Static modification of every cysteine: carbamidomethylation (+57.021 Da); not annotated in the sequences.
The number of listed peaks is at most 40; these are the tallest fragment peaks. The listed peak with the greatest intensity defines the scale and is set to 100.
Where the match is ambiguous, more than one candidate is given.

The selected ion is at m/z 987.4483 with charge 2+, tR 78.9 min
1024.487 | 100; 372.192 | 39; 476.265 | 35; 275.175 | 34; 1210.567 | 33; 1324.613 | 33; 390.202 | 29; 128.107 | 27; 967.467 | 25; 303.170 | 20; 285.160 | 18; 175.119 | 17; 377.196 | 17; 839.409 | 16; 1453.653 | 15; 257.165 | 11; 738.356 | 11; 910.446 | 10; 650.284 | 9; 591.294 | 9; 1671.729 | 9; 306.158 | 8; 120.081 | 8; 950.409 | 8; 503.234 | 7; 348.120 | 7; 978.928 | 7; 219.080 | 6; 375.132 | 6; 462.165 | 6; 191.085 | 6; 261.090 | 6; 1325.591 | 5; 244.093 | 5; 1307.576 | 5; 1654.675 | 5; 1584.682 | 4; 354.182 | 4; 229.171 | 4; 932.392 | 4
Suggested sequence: [+42.0106]-LFSMENWGGATFDVAMR
Match probability: 0.80
Precursor neutral mass: 1972.882 Da
Peak identities:
120.081: imm F
128.107: a1
175.119: y1
191.085: internal-SM-CO
219.080: internal-SM
244.093: internal-EN
261.090: internal-ME
275.175: a2
285.160: b2-H2O
303.170: b2
306.158: y2
348.120: internal-SME
372.192: b3-H2O
375.132: internal-MEN
377.196: y3
390.202: b3
462.165: internal-SMEN
476.265: y4
503.234: b4-H2O
591.294: y5
650.284: b5
738.356: y6
839.409: y7
910.446: y8
932.392: b7-H2O
950.409: b7
967.467: y9
978.928: p-NH3++
1024.487: y10
1210.567: y11
1307.576: y12-NH3
1324.613: y12
1453.653: y13
1584.682: y14
1671.729: y15

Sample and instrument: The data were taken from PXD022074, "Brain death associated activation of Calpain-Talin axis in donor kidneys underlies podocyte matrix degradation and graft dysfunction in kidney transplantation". The material is from Homo sapiens. Proteins were proteolysed with trypsin. The measurements were made on Q Exactive HF.